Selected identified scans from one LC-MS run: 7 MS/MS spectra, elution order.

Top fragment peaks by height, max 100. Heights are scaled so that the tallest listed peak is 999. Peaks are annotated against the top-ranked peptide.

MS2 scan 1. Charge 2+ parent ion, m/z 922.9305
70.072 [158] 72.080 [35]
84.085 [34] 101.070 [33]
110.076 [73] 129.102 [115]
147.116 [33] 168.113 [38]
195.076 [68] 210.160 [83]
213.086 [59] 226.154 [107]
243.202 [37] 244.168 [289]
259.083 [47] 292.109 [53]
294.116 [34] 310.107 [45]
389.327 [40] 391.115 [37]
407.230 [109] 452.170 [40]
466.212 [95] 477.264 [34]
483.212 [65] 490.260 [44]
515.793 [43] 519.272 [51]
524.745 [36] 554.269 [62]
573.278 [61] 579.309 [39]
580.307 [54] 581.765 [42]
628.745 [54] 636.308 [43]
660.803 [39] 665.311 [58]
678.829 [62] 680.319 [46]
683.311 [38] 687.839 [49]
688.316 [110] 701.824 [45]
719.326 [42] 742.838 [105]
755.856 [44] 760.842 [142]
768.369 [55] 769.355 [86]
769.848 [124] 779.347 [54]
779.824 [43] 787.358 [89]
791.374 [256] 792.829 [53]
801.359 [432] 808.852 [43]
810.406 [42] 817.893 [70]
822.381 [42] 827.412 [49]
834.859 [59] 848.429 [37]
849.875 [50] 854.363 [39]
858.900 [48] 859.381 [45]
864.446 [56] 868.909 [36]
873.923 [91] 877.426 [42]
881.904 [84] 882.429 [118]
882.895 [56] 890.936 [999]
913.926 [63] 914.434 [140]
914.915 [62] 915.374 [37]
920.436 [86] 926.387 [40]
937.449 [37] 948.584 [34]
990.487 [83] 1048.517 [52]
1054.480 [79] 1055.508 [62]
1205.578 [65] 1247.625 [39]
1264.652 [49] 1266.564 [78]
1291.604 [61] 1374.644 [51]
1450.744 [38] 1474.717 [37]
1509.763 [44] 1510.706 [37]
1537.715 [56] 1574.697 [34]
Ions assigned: [(890.936, "prec-CH4SO²⁺"), (801.359, "b13²⁺"), (244.168, "y2"), (791.374, "b7"), (914.434, "prec-NH3²⁺"), (129.102, "y1-H2O"), (407.230, "y3"), (226.154, "y2-H2O"), (466.212, "b4"), (920.436, "b8"), (990.487, "y8-CH4SO"), (1054.480, "y8"), (1266.564, "y10"), (913.926, "prec-H2O²⁺"), (554.269, "y4"), (573.278, "b10-NH3²⁺"), (1291.604, "b11"), (665.311, "y5-H2O"), (1537.715, "b13-CH4SO"), (768.369, "y12²⁺"), (779.347, "y6-H2O"), (792.829, "b13-NH3²⁺"), (292.109, "b3-H2O"), (1048.517, "b9"), (1374.644, "b12-CH4SO"), (849.875, "b14²⁺"), (310.107, "b3"), (490.260, "y4-CH4SO"), (581.765, "b10²⁺"), (579.309, "b5"), (683.311, "y5"), (524.745, "b9²⁺"), (147.116, "y1")]
Best hit: HGDRIPDEKNEM[+15.9949]YPK
Certainty: high, 99%
Other possibilities: nothing close
Elemental formula: C78H121N23O27S; Calculated mass: 1843.8523 Da; Share of listed intensity explained: 51%; Bonds covered: 11 of 14; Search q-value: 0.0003

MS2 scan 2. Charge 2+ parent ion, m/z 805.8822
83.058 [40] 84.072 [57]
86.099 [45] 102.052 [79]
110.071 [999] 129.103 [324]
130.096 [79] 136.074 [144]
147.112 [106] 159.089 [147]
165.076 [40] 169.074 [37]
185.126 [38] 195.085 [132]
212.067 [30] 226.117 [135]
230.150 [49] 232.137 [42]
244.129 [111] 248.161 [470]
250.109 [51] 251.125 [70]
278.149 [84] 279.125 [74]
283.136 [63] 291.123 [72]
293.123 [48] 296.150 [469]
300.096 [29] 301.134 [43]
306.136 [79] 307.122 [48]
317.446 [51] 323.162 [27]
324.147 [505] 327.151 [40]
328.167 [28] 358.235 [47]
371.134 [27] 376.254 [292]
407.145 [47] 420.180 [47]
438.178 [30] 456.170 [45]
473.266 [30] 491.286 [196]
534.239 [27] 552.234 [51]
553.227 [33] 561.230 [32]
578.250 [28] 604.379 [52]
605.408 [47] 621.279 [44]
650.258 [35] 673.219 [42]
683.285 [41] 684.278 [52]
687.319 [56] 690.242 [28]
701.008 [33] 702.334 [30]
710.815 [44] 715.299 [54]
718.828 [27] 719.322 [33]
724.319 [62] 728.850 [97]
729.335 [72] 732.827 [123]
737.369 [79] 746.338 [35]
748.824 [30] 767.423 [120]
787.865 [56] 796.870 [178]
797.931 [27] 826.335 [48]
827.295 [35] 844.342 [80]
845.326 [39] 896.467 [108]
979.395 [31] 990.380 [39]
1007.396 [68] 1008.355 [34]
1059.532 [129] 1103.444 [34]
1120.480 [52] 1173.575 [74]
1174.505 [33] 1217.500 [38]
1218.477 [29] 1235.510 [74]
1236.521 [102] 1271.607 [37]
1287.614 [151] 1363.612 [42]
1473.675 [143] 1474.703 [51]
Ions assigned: [(110.071, "imm H"), (324.147, "b2"), (248.161, "y2"), (296.150, "a2"), (129.103, "y1-H2O"), (376.254, "y3"), (491.286, "y4"), (796.870, "prec-H2O²⁺"), (1287.614, "y10"), (159.089, "imm W"), (136.074, "imm Y"), (1473.675, "y11"), (1059.532, "y8"), (732.827, "b11²⁺"), (767.423, "y6"), (244.129, "internal DK"), (896.467, "y7"), (147.112, "y1"), (1236.521, "b9+i"), (728.850, "y11-NH3²⁺"), (844.342, "b6"), (102.052, "imm E"), (306.136, "b2-H2O"), (737.369, "y11²⁺"), (1173.575, "y9"), (1235.510, "b9"), (1007.396, "b7"), (724.319, "b11-NH3²⁺"), (715.299, "b5"), (604.379, "y5"), (1120.480, "b8"), (552.234, "b4"), (1474.703, "y11+i"), (230.150, "y2-H2O"), (826.335, "b6-H2O"), (358.235, "y3-H2O"), (420.180, "b3-H2O"), (456.170, "internal YEY"), (86.099, "imm L/I"), (301.134, "internal WN"), (1363.612, "b10"), (990.380, "b7-NH3"), (1217.500, "b9-H2O"), (827.295, "b6-NH3"), (1103.444, "b8-NH3"), (979.395, "a7"), (438.178, "b3"), (473.266, "y4-H2O"), (1218.477, "b9-NH3")]
Best hit: HWNNYEYIDKTK
Certainty: high, 99%
Other possibilities: nothing close
Elemental formula: C74H103N19O22; Calculated mass: 1609.7525 Da; Share of listed intensity explained: 73%; Bonds covered: 11 of 11; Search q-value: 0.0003

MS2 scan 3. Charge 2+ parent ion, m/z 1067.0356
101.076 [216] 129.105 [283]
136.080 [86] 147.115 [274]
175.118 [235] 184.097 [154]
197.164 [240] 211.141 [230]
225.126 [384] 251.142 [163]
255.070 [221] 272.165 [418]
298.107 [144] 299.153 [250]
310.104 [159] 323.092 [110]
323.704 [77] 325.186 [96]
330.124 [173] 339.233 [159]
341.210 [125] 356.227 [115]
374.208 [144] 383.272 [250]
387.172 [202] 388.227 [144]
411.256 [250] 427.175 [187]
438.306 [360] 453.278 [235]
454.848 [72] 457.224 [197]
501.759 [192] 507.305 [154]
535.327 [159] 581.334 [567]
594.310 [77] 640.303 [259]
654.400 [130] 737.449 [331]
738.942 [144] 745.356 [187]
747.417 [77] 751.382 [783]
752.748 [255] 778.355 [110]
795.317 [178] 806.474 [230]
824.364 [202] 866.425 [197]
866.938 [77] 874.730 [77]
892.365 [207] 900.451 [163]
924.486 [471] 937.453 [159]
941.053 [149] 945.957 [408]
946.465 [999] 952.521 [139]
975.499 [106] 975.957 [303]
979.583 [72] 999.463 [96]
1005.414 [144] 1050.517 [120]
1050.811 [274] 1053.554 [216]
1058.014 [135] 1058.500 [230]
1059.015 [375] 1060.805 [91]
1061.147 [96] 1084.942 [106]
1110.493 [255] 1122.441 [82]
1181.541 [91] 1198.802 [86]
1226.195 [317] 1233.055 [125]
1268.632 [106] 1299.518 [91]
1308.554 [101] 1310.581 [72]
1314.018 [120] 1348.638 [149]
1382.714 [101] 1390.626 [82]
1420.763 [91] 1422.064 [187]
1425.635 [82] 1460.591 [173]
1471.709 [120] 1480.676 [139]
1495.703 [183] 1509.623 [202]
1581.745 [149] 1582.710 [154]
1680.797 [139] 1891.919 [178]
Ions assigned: [(751.382, "y6"), (272.165, "internal TGL"), (945.957, "y16²⁺"), (225.126, "b2-H2O"), (1059.015, "prec-NH3²⁺+i"), (438.306, "internal KPLV"), (411.256, "internal PLVT"), (175.118, "y1"), (453.278, "b4"), (806.474, "b8-NH3"), (1058.500, "prec-NH3²⁺"), (866.425, "y7"), (339.233, "internal KPL"), (535.327, "b5-NH3"), (937.453, "y16-NH3²⁺"), (1581.745, "y13"), (388.227, "y3"), (952.521, "b9"), (1480.676, "y12"), (1680.797, "y14"), (1058.014, "prec-H2O²⁺"), (1382.714, "b12"), (1181.541, "y9"), (1310.581, "y10")]
Best hit: NKPLVTGLEWEDPEHVNR
Certainty: high, 99%
Other possibilities: nothing close
Elemental formula: C94H145N27O30; Calculated mass: 2132.0651 Da; Share of listed intensity explained: 29%; Bonds covered: 10 of 17; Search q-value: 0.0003

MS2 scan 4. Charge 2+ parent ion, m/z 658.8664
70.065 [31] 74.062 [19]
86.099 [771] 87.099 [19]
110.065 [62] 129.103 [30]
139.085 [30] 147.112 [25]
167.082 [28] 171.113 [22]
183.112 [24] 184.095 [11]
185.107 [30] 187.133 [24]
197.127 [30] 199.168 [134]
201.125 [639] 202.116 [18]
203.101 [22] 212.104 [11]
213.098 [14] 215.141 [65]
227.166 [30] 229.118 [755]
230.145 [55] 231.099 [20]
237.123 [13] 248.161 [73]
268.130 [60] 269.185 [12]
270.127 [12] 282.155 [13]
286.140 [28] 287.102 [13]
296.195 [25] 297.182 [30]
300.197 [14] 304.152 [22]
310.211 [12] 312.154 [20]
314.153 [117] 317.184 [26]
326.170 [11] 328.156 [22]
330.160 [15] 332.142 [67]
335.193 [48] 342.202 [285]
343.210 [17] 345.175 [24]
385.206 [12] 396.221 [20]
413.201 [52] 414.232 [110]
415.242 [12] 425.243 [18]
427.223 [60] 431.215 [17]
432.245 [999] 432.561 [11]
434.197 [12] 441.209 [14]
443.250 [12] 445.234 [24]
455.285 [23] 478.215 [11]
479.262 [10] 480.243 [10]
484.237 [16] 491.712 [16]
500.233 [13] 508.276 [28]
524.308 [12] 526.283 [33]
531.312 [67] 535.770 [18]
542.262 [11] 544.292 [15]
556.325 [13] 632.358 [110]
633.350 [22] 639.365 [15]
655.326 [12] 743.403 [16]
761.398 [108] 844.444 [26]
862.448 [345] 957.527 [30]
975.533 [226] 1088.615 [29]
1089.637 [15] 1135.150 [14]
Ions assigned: [(432.245, "y4"), (229.118, "b2"), (201.125, "a2"), (862.448, "y8"), (342.202, "b3"), (975.533, "y9"), (414.232, "y4-H2O"), (632.358, "y6"), (761.398, "y7"), (248.161, "y2"), (531.312, "y5"), (332.142, "internal TET"), (215.141, "internal IT"), (268.130, "internal PST-H2O"), (427.223, "internal ETVP"), (230.145, "y2-H2O"), (335.193, "y3"), (70.065, "imm P"), (129.103, "y1-H2O"), (197.127, "internal VP"), (957.527, "y9-H2O"), (1088.615, "y10"), (286.140, "internal PST"), (844.444, "y8-H2O"), (317.184, "y3-H2O"), (147.112, "y1"), (445.234, "internal ITET"), (455.285, "b4"), (203.101, "internal TE-CO"), (231.099, "internal TE"), (312.154, "internal ETV-H2O"), (74.062, "imm T"), (343.210, "b3+i"), (431.215, "internal TETV"), (330.160, "internal ETV"), (556.325, "b5"), (385.206, "internal TVPS"), (415.242, "y4-H2O+i"), (479.262, "y9-H2O²⁺")]
Best hit: DLIITETVPSTK
Certainty: high, 99%
Other possibilities: nothing close
Elemental formula: C58H101N13O21; Calculated mass: 1315.7235 Da; Share of listed intensity explained: 70%; Bonds covered: 10 of 11; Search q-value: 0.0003

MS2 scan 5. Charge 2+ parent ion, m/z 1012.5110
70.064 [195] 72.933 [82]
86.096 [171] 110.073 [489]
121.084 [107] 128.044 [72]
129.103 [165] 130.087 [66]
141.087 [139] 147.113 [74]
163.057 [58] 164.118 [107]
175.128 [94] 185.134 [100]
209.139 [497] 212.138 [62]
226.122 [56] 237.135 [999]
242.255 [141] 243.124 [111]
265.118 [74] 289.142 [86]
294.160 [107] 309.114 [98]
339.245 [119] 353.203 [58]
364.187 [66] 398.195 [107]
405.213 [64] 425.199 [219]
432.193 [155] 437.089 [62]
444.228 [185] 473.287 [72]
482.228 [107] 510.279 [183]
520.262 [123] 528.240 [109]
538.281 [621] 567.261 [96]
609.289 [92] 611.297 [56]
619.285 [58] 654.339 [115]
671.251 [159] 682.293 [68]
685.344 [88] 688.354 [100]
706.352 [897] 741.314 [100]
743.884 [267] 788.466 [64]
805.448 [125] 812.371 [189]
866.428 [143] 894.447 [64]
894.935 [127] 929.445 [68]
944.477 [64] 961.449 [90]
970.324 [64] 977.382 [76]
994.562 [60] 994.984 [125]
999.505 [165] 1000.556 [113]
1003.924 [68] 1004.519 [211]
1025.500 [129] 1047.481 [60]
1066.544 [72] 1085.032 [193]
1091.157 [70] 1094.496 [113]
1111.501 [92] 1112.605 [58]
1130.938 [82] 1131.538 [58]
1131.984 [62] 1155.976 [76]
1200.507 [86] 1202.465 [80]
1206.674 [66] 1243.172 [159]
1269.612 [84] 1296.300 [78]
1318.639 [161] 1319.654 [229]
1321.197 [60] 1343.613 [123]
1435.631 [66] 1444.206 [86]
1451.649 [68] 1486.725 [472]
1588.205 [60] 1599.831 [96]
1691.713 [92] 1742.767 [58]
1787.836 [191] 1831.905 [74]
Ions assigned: [(237.135, "b2"), (706.352, "y6"), (538.281, "b5"), (209.139, "a2"), (110.073, "imm H"), (1486.725, "y13"), (743.884, "y13²⁺"), (1319.654, "b12+i"), (425.199, "b4"), (70.064, "imm P"), (1787.836, "y16"), (510.279, "a5"), (86.096, "imm L/I"), (999.505, "y9"), (1318.639, "b12"), (1025.500, "b9"), (894.935, "y16²⁺+i"), (805.448, "y7"), (520.262, "b5-H2O"), (294.160, "b3"), (688.354, "y6-H2O"), (1599.831, "y14"), (609.289, "y5"), (1831.905, "b17-H2O"), (405.213, "y3-H2O"), (894.447, "y16²⁺"), (1112.605, "y10")]
Best hit: HVGMLPNYLGHVPGETFR
Certainty: high, 99%
Other possibilities: nothing close
Elemental formula: C92H138N26O24S; Calculated mass: 2023.0098 Da; Share of listed intensity explained: 50%; Bonds covered: 9 of 17; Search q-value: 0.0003

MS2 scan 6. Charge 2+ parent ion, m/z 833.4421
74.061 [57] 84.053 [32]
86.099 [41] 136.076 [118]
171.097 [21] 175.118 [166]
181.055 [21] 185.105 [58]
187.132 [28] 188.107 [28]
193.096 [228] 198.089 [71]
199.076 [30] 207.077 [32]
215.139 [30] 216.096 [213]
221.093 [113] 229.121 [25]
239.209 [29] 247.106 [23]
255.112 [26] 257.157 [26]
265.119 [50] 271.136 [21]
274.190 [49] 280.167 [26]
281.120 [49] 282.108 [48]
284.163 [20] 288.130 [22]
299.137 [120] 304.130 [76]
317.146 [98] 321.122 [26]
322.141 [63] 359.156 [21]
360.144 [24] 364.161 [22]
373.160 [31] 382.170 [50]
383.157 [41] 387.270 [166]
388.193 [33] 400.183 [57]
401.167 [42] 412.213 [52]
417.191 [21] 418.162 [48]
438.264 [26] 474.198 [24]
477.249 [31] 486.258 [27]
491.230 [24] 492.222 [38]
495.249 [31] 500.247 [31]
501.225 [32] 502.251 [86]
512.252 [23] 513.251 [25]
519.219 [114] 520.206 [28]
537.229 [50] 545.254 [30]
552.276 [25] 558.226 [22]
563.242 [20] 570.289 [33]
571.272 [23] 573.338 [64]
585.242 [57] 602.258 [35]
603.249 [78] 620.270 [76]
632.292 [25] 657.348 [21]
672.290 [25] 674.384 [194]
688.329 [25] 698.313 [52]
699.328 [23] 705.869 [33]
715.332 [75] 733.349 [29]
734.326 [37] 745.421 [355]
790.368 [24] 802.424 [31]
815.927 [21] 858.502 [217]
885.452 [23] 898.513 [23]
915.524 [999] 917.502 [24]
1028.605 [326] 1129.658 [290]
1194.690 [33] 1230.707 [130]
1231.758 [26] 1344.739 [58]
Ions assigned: [(915.524, "y9"), (745.421, "y7"), (1028.605, "y10"), (1129.658, "y11"), (193.096, "a2"), (858.502, "y8"), (216.096, "internal TN"), (674.384, "y6"), (387.270, "y3"), (175.118, "y1"), (1230.707, "y12"), (299.137, "internal TNT-H2O"), (136.076, "imm Y"), (519.219, "b5-H2O"), (221.093, "b2"), (317.146, "internal TNT"), (304.130, "b3-H2O"), (620.270, "b6-H2O"), (198.089, "internal TN-H2O"), (573.338, "y5"), (322.141, "b3"), (1344.739, "y13"), (74.061, "imm T"), (265.119, "internal YT"), (537.229, "b5"), (274.190, "y2"), (86.099, "imm L/I"), (734.326, "b7-NH3"), (215.139, "internal TI"), (733.349, "b7-H2O"), (188.107, "internal TN-CO"), (520.206, "b5-NH3"), (257.157, "y2-NH3"), (229.121, "internal DI"), (790.368, "b8-H2O"), (247.106, "internal YT-H2O"), (898.513, "y9-NH3"), (359.156, "internal ATAD"), (657.348, "y6-NH3")]
Best hit: GYTNTTIGLATADIVR
Certainty: high, 99%
Other possibilities: nothing close
Elemental formula: C72H120N20O25; Calculated mass: 1664.8733 Da; Share of listed intensity explained: 70%; Bonds covered: 13 of 15; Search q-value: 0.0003

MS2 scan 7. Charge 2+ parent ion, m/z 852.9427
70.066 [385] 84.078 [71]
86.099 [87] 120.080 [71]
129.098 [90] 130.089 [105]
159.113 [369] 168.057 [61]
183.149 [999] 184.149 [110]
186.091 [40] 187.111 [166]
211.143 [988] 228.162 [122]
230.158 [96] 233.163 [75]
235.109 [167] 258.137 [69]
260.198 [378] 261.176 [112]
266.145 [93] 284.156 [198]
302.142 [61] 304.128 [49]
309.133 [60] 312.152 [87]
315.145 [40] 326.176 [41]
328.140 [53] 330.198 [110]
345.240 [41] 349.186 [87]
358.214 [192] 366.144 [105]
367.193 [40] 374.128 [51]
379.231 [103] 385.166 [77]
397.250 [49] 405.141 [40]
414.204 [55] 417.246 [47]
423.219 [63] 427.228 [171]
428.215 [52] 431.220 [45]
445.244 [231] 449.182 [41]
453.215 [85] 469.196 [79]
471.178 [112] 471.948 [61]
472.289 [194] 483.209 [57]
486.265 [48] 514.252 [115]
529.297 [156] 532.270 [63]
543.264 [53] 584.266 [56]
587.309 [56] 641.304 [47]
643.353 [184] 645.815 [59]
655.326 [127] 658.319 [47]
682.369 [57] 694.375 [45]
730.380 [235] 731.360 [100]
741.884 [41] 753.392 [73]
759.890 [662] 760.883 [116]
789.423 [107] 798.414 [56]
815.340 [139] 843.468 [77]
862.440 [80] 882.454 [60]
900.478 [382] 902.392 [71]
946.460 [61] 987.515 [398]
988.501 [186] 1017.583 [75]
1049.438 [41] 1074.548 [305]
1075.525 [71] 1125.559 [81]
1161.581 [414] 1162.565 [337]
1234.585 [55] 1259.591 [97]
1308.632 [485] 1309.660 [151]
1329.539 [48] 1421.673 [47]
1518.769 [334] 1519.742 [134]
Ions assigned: [(183.149, "internal PL-CO"), (211.143, "internal PL"), (759.890, "y16²⁺"), (1308.632, "y14"), (1161.581, "y13"), (987.515, "y11"), (70.066, "imm P"), (900.478, "y10"), (260.198, "y2"), (159.113, "a2"), (1518.769, "y16"), (1074.548, "y12"), (730.380, "y8"), (445.244, "internal PLFS"), (284.156, "b3"), (472.289, "y4"), (358.214, "internal PLF"), (643.353, "y7"), (235.109, "internal FS"), (187.111, "b2"), (529.297, "y5"), (184.149, "internal PL-CO+i"), (130.089, "y1-NH3"), (379.231, "b4-H2O"), (266.145, "b3-H2O"), (86.099, "imm L/I"), (862.440, "b9"), (843.468, "y9"), (120.080, "imm F"), (882.454, "y10-H2O"), (645.815, "y14-H2O²⁺"), (397.250, "b4"), (1421.673, "y15"), (326.176, "internal PDI")]
Best hit: SVPLFSSSGLSGGGPDIK
Certainty: high, 99%
Other possibilities: nothing close
Elemental formula: C75H121N19O26; Calculated mass: 1703.8730 Da; Share of listed intensity explained: 63%; Bonds covered: 13 of 17; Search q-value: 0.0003

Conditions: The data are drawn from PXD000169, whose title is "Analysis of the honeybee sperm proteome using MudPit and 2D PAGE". The sample under study is from Apis mellifera. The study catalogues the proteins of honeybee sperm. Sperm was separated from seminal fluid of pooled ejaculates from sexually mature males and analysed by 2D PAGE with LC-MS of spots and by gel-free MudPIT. Recorded for this sample: material: sperm; time: adult male, 2-3 weeks after emergence; method: MudPIT, strong cation exchange then C18, Agilent QTOF. Enzymatic digestion was performed using trypsin.